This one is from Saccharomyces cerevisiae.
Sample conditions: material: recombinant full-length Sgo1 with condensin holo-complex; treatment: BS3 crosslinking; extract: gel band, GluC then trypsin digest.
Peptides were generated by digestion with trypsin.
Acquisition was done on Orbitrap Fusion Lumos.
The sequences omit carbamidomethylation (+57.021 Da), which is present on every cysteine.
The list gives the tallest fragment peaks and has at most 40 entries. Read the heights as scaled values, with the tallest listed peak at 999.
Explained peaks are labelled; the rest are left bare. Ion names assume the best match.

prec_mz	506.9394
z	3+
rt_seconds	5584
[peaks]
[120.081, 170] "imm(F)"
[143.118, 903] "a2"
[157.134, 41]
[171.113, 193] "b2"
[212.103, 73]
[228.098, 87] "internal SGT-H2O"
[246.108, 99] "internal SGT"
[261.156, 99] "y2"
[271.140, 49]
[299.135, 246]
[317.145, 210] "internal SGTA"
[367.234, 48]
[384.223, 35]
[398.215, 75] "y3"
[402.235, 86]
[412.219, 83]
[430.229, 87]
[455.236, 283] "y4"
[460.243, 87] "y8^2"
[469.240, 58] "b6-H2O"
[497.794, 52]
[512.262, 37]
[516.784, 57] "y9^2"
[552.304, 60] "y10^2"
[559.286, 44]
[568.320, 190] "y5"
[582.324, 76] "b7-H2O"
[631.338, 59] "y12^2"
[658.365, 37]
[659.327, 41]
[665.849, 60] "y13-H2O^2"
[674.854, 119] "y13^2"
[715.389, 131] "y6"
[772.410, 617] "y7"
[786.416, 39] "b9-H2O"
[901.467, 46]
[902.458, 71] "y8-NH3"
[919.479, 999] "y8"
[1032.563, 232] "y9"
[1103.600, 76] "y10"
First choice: GLSGTAIFGFLGHNK
Probability correct: 99%
Calculated mass: 1517.7991 Da
Explained intensity: 83%
Bond coverage: 11 of 14
Organism: Saccharomyces cerevisiae
Precursor neutral mass: 1517.796 Da
Order not shown by the fragments: G1-L2, G4-T5, N14-K15